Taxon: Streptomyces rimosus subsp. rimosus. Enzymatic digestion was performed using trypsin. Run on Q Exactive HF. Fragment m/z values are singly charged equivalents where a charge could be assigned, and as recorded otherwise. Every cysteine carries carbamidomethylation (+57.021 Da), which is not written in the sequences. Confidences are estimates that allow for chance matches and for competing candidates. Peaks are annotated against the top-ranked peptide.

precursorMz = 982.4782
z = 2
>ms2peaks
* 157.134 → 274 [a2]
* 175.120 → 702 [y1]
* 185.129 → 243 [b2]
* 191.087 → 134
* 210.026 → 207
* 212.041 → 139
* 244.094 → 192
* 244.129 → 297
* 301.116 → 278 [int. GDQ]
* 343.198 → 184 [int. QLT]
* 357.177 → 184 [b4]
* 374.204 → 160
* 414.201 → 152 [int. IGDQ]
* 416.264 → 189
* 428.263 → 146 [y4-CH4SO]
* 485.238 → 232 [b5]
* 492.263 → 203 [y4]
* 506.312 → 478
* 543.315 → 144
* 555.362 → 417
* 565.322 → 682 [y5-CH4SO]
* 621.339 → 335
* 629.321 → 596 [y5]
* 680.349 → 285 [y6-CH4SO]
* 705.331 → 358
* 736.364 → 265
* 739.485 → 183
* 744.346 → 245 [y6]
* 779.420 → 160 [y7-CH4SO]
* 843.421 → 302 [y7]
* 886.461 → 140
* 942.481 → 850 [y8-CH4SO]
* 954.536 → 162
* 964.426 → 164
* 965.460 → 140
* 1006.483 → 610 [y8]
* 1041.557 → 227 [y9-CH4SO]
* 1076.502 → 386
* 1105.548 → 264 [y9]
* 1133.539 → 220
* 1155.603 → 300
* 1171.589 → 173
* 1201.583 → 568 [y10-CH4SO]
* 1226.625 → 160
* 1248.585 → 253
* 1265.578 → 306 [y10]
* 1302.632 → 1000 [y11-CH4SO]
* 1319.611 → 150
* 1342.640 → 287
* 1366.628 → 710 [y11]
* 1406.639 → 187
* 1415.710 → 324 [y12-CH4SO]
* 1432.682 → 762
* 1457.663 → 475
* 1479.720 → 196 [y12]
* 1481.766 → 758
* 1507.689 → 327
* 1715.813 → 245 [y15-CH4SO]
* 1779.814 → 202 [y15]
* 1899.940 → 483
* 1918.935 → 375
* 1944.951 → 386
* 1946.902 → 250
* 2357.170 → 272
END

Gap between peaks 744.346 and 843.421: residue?
The difference is 99.075, which corresponds to valine (V), residue mass 99.068.

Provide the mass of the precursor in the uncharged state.
1962.942 Da, which is the difference m/z − 1.00728 multiplied by 2.

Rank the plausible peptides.
1. AIGDQLTCVYVDHGLM(ox)R (0.90)

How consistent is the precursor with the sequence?
Error in ppm: +6.5 (calculated m/z 982.4719).